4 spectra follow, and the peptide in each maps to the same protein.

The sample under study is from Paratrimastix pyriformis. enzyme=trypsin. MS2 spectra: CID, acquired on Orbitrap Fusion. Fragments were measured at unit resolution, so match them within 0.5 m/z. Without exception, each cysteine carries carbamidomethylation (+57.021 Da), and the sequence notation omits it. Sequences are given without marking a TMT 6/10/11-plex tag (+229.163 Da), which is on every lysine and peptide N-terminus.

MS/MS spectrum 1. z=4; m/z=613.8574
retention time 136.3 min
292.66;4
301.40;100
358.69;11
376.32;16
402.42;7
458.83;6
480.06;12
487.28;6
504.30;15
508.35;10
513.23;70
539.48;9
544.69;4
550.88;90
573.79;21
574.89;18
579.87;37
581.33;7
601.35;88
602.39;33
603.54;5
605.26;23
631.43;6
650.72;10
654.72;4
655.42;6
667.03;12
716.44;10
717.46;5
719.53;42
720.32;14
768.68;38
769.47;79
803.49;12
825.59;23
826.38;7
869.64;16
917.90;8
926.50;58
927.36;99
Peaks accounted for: y3++ 301.40, y1 376.32, y5++ 402.42, y6++ 458.83, y2-NH3 487.28, y2 504.30, y7++ 508.35, b7++ 581.33, y3 601.35, y3 isotope 602.39, y4 716.44, b9++ 719.53, y5 803.49, b11++ 825.59, b13++ 926.50
Candidates:
  FKDLGAAFEVLSDPQK, 99%

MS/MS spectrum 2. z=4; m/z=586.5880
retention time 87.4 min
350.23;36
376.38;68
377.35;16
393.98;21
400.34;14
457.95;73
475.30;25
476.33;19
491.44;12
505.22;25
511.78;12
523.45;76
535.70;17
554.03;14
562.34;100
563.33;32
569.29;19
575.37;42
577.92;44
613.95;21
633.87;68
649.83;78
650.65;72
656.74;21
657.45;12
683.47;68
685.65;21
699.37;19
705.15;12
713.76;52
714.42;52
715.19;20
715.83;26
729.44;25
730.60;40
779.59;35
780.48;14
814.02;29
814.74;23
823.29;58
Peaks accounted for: y1 376.38, y1 isotope 377.35, y5++ 393.98, b3++ 400.34, b4++ 457.95, y2 505.22, y8++ 523.45, y3 562.34, y3 isotope 563.33, b14+++ 613.95, b8++ 649.83, b9++ 685.65, y4 699.37, b10-H2O++ 705.15, b10++ 713.76, y12++ 715.83, b11++ 779.59, b12-H2O++ 814.02, b12++ 823.29
Candidates:
  KVLDVGIDAGMSHGEK, 99%

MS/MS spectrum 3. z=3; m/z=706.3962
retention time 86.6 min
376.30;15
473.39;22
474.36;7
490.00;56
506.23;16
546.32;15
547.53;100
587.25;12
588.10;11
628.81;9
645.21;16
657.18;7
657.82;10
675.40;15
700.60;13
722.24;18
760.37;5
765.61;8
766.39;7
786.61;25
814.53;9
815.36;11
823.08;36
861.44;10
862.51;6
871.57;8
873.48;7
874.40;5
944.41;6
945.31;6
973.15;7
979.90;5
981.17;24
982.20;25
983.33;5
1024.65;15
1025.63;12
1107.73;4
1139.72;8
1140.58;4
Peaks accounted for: y1 376.30, b4++ 490.00, y3 546.32, b5++ 547.53, b6++ 628.81, b7++ 657.82, y4 675.40, b8++ 722.24, b9++ 786.61, b10++ 815.36, y6 861.44, b11++ 871.57, y7 1024.65, y7 isotope 1025.63, y8 1139.72, y8 isotope 1140.58
Candidates:
  KIYDDYGEEGLK, 99%

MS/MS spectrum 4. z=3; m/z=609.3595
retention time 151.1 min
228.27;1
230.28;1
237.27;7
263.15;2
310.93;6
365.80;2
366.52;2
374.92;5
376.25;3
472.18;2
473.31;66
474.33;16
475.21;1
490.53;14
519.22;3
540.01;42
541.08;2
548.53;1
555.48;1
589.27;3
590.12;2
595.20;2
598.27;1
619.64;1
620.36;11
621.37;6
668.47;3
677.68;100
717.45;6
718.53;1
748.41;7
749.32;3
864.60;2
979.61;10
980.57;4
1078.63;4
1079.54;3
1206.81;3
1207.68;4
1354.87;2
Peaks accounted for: y2++ 237.27, y3++ 310.93, y4++ 374.92, y1 376.25, y2 473.31, y2 isotope 474.33, b6++ 490.53, b7++ 540.01, b3 589.27, y3 620.36, b9-H2O++ 668.47, b9++ 677.68, b4 717.45, b4 isotope 718.53, y4 748.41, y4 isotope 749.32, b5 864.60, b6 979.61, b6 isotope 980.57, b7 1078.63, b7 isotope 1079.54, b8 1206.81
Candidates:
  LFVQFDVQFPK, 99%

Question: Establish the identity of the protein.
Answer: DnaJ subfamily A member 2 (PAPYR_431, A0ABQ8UVP4).

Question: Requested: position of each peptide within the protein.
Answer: FKDLGAAFEVLSDPQK (56-71), KIYDDYGEEGLK (73-84), KVLDVGIDAGMSHGEK (224-239), LFVQFDVQFPK (338-348).

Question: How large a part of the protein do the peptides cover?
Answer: In residues: 55 of 416, or 13%.